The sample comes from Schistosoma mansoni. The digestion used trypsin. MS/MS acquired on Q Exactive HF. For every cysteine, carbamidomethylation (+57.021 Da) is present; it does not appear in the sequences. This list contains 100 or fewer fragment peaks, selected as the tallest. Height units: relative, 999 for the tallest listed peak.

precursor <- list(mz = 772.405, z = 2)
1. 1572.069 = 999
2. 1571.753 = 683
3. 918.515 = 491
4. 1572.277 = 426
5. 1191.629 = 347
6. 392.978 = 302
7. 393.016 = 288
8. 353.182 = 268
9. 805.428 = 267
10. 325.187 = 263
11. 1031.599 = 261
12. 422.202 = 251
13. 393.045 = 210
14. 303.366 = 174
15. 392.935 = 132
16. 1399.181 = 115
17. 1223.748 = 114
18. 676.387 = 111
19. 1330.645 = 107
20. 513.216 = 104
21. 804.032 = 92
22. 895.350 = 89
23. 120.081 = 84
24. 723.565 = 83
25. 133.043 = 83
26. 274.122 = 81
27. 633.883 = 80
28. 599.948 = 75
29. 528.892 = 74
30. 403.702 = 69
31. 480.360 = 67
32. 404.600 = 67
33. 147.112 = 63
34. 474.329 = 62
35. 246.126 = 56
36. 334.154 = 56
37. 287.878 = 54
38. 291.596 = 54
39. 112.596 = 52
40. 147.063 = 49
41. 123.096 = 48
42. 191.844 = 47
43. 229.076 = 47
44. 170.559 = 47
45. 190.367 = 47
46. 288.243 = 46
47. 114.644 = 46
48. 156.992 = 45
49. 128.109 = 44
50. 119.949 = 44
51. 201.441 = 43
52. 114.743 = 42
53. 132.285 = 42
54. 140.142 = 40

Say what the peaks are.
y1+ at 147.112, y4+ at 474.329, y6+ at 676.387, y7+ at 805.428, y8+ at 918.515, y9+ at 1031.599, y10+ at 1191.629, b4+ at 353.182, b5+ at 513.216, a4+ at 325.187, immonium C(cam) at 133.043

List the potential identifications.
[-17.0265]-QAAVCLLESDLTLK (very high)